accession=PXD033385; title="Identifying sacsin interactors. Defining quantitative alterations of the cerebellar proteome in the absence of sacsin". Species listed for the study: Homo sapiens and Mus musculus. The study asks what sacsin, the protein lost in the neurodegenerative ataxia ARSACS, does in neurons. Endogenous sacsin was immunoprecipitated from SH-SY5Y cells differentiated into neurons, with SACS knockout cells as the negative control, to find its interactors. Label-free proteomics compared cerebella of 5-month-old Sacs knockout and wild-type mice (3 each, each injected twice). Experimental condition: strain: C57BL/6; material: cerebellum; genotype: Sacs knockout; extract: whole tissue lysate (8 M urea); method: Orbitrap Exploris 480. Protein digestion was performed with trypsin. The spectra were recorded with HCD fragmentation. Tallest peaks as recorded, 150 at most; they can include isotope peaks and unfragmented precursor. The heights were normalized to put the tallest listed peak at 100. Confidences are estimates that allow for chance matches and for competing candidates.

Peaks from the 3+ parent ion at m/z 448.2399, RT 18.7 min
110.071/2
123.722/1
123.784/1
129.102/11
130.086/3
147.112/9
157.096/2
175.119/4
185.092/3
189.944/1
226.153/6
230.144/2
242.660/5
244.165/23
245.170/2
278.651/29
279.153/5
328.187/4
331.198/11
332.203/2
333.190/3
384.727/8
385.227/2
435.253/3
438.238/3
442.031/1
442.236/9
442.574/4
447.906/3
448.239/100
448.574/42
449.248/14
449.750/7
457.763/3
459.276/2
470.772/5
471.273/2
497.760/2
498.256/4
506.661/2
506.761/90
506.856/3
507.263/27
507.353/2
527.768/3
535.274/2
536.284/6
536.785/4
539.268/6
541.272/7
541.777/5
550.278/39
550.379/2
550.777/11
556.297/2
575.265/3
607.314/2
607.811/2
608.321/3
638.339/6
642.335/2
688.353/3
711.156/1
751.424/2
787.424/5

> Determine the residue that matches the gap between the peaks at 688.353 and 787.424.
The difference is 99.071, which corresponds to valine (V), residue mass 99.068.

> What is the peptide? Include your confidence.
RRAGDVLEDSPK, very strong

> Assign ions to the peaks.
129.102 (y1-18), 130.086 (y1-17), 147.112 (y1), 157.096 (y3-18^2), 185.092 (internal-SP), 226.153 (y2-18), 244.165 (y2), 245.170 (y2 13C), 278.651 (b5^2), 279.153 (b5^2 13C), 328.187 (b6^2), 331.198 (y3), 332.203 (y3 13C), 384.727 (b7^2), 385.227 (b7^2 13C), 442.236 (precursor-18^3), 442.574 (precursor-18^3 13C), 448.239 (precursor^3), 448.574 (precursor^3 13C), 497.760 (b9-18^2), 498.256 (b9-17^2), 506.761 (b9^2), 507.263 (b9^2 13C), 539.268 (b5-17), 541.272 (b10-18^2), 541.777 (b10-18^2 13C), 550.278 (b10^2), 550.777 (b10^2 13C), 556.297 (b5), 575.265 (y5), 638.339 (b6-17), 688.353 (y6), 751.424 (b7-17), 787.424 (y7)